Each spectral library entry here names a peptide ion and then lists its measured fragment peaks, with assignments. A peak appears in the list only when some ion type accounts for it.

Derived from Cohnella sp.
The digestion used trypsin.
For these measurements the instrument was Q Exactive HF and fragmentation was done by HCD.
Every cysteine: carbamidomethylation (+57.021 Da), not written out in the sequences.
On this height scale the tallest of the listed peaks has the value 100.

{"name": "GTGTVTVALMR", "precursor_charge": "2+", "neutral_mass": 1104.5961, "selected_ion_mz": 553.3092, "ms2": [[131.081, 23, "a2"], [159.077, 23, "b2"], [175.120, 28, "y1"], [299.134, 13, "b4-H2O"], [398.203, 12, "b5-H2O"], [419.240, 10, "y3"], [490.284, 44, "y4"], [589.348, 25, "y5"], [690.397, 100, "y6"], [789.467, 40, "y7"], [947.536, 19, "y9"]]}
Match probability: 0.99

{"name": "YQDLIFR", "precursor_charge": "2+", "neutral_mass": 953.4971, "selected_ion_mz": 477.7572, "ms2": [[120.081, 8, "imm(F)"], [136.076, 100, "imm(Y)"], [158.092, 2, "y1-NH3"], [175.119, 14, "y1"], [201.123, 4, "int. DL-CO"], [229.118, 2, "int. DL"], [244.092, 2, "int. QD"], [275.102, 7, "b2-NH3"], [292.130, 9, "b2"], [305.162, 4, "y2-NH3"], [322.188, 11, "y2"], [342.202, 2, "int. DLI"], [387.219, 9, "y6-H2O²⁺"], [407.157, 5, "b3"], [435.271, 10, "y3"], [548.355, 18, "y4"], [663.383, 60, "y5"], [774.413, 20, "y6-NH3"], [791.441, 15, "y6"]]}
Match probability: 0.99

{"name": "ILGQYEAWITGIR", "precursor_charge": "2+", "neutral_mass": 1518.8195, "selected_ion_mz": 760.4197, "ms2": [[101.072, 10, "imm(Q)"], [102.056, 9, "imm(E)"], [136.076, 33, "imm(Y)"], [175.120, 16, "y1"], [199.181, 94, "a2"], [227.176, 53, "b2"], [284.198, 9, "b3"], [299.173, 23, "int. LGQ"], [345.225, 17, "y3"], [446.274, 33, "y4"], [559.363, 31, "y5"], [609.822, 12, "y10-H2O²⁺"], [745.438, 48, "y6"], [816.473, 52, "y7"], [945.516, 56, "y8"], [1108.581, 84, "y9"], [1293.661, 100, "y11"]]}
Match probability: 0.99

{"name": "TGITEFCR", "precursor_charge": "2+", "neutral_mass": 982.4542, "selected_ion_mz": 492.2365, "ms2": [[102.055, 32, "imm(E)"], [112.088, 10, "imm(R-NH3)"], [120.082, 34, "imm(F)"], [131.082, 12, "a2"], [158.093, 11, "y1-NH3"], [159.077, 23, "b2"], [175.120, 65, "y1"], [482.218, 22, "y3"], [611.264, 31, "y4"], [712.310, 100, "y5"], [825.404, 16, "y6"], [882.422, 13, "y7"]]}
Match probability: 0.99

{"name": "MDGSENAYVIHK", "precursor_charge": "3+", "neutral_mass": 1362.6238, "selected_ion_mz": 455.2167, "ms2": [[102.055, 18, "imm(E)"], [104.054, 100, "imm(M)"], [110.072, 43, "imm(H)"], [129.103, 38, "y1-H2O"], [130.087, 27, "y1-NH3"], [136.076, 96, "imm(Y)"], [147.113, 32, "y1"], [219.081, 13, "a2"], [247.076, 13, "b2"], [266.162, 15, "y2-H2O"], [284.173, 38, "y2"], [397.258, 30, "y3"], [496.326, 32, "y4"], [608.287, 10, "y11-NH3²⁺"], [634.216, 9, "b6"], [659.392, 36, "y5"], [730.431, 16, "y6"], [844.463, 17, "y7"]]}
Match probability: 0.99